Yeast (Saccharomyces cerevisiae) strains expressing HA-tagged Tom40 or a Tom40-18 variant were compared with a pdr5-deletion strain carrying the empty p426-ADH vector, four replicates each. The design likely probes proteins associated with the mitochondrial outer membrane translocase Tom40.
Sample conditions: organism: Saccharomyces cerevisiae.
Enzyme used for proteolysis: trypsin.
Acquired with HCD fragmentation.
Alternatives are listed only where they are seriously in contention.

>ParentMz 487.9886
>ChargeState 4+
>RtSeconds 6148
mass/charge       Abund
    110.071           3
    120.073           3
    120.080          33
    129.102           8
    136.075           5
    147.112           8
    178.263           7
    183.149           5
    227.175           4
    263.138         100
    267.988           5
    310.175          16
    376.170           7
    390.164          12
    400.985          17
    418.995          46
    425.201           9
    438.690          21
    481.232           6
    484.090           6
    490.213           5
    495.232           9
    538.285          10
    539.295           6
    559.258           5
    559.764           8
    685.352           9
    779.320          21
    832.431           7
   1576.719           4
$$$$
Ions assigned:
147.112	y1 +K
310.175	y2 +Y
425.201	y3 +D
538.285	y4 +I
685.352	y5 +F
832.431	y6 +F
779.320	b7
390.164	b7(2+)
438.690	b8(2+) +P
495.232	b9(2+) +L
559.258	b10(2+) +Q
129.102	y1-H2O
110.071	imm(H)
120.080	imm(F)
136.075	imm(Y)
Rank 1: DGGHHQFPLQFFIDYK
Posterior probability: 99%
Not ruled out: nothing close
Calculated monoisotopic mass: 1947.9268 Da; Precursor mass error: -0.8 ppm; Backbone bonds with an ion: 9 of 15; Observed mass: 1947.925 Da; Stretches of unproven order: D1-F7